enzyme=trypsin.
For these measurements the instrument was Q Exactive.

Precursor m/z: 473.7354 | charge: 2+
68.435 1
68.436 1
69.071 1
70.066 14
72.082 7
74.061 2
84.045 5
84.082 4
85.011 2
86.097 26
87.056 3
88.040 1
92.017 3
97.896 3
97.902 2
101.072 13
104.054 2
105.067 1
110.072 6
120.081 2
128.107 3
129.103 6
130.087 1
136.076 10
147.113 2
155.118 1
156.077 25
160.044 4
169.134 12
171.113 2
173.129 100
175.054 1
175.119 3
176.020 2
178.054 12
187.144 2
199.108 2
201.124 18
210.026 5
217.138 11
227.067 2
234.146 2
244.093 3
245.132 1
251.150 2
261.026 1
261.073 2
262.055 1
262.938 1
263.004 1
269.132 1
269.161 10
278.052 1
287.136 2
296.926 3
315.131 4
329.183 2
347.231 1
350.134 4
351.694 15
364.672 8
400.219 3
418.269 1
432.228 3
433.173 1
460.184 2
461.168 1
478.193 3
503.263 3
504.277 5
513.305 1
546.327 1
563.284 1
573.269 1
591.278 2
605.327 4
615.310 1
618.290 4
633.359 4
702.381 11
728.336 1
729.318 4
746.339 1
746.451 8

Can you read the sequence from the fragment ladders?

Precursor: m/z 473.7354; charge: 2+; neutral mass: 945.456 Da.

y series from the C-terminal end, starting value H2O + H+ (19.018):
y1 156.077: +137.059 = H
y2 269.161: +113.084 = L/I
y3 432.228: +163.067 = Y
y4 503.263: +71.035 = A
y5 618.290: +115.027 = D
Beyond the last y ion, up to the whole peptide (MH+): 328.17 = residues not identified by this step

b ladder from the N-terminus, baseline proton = 1.007:
b2 201.124: +200.117 = a gap that may be L/I + S, or T + V (this step gives no order)
b3 329.183: +128.059 = Q

Together the steps give [gap 200.117]QDAYLH, with each open stretch written as its mass. Read L as L or I.

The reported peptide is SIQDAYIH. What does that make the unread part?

200.117 Da is SI, whose residues add up to 200.116.
Whole peptide: calculated 945.456 Da, measured 945.456.

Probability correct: 0.99
Marked peaks: 84.045 [Imm-Q-NH3]; 86.097 [Imm-L/I]; 88.040 [Imm-D]; 101.072 [Imm-Q]; 110.072 [Imm-H]; 136.076 [Imm-Y]; 156.077 [y1]; 173.129 [a2]; 201.124 [b2]; 244.093 [int(QD)]; 251.150 [y2-H2O]; 269.161 [y2]; 315.131 [int(QDA)]; 329.183 [b3]; 350.134 [int(DAY)]; 364.672 [y6-H2O 2+]; 432.228 [y3]; 478.193 [int(QDAY)]; 503.263 [y4]; 618.290 [y5]; 728.336 [y6-H2O]; 729.318 [y6-NH3]